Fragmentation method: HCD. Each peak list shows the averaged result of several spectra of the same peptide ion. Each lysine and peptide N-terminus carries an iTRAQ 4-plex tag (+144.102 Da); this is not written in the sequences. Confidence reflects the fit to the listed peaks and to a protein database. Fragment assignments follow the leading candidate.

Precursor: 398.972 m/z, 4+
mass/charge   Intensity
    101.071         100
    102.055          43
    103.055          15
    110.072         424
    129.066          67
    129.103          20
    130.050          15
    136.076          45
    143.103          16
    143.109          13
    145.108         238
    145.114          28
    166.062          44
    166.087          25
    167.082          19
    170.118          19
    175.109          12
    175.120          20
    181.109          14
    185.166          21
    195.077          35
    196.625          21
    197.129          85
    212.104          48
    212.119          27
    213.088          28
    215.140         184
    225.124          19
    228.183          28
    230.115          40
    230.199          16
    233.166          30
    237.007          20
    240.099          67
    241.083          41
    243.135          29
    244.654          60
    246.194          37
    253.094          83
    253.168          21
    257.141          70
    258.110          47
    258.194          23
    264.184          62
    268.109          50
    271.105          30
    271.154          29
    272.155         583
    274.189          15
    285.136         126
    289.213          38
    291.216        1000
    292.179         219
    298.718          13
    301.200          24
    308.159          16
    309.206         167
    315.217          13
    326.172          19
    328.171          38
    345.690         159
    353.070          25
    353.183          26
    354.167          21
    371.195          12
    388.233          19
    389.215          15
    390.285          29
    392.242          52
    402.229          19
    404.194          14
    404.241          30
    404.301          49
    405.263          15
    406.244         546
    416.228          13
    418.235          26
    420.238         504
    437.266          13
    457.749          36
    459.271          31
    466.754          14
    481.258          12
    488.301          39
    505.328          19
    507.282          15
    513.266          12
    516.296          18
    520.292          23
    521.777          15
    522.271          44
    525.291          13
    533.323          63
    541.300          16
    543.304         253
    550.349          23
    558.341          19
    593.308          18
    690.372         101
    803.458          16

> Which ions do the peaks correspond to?
291.22,y1
406.24,y2
543.30,y3
272.16,y3++
690.37,y4
345.69,y4++
803.46,y5
402.23,y5++
466.75,y6++
292.18,b1
420.24,b2
533.32,b3
274.19,y1-NH3
388.23,y2-H2O
389.22,y2-NH3
525.29,y3-H2O
457.75,y6-H2O++
521.78,y7-H2O++
522.27,y7-NH3++
516.30,b3-NH3
264.18,a1
392.24,a2
505.33,a3
215.14,internal-EI-CO
225.12,internal-EI-H2O
230.12,internal-QE-CO
240.10,internal-QE-H2O
243.14,internal-EI
253.09,internal-HD
257.14,internal-FH-CO
258.11,internal-QE
285.14,internal-FH
353.18,internal-IQE-H2O
371.20,internal-IQE
101.07,imm Q
102.06,imm E
110.07,imm H
145.11,whole tag

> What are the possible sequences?
FQIQEIFHDK [almost certain, 99%]